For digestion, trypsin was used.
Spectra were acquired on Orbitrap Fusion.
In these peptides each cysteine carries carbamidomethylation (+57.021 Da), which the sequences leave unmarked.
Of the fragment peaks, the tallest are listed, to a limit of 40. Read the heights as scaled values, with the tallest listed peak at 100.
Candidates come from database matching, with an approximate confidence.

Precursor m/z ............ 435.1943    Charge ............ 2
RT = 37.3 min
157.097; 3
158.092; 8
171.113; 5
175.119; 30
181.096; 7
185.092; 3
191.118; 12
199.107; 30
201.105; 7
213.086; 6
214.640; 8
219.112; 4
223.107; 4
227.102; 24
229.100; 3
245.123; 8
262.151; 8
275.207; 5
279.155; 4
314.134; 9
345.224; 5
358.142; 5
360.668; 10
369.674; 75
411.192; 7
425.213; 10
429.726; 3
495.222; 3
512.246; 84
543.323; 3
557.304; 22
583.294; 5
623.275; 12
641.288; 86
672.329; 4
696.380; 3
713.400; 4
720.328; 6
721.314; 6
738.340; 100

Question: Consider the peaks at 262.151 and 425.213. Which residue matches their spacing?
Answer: The distance between the peaks is 163.062, which fits the residue mass of tyrosine (Y), 163.063.

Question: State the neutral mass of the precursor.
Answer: 868.374 Da, which is the difference m/z − 1.00728 multiplied by 2.

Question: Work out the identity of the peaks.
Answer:
m/z 158.09: y(1)-NH3
m/z 175.12: y(1)
m/z 199.11: internal PE-CO
m/z 201.11: a(2)
m/z 227.10: internal PE
m/z 229.10: b(2)
m/z 245.12: y(2)-NH3
m/z 262.15: y(2)
m/z 314.13: internal PES
m/z 358.14: b(3)
m/z 360.67: y(6)-H2O++
m/z 369.67: y(6)++
m/z 425.21: y(3)
m/z 495.22: y(4)-NH3
m/z 512.25: y(4)
m/z 623.28: y(5)-H2O
m/z 641.29: y(5)
m/z 720.33: y(6)-H2O
m/z 721.31: y(6)-NH3
m/z 738.34: y(6)

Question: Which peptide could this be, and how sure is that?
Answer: MPESYSR (secure)

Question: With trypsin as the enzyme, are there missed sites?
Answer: Missed sites: 0.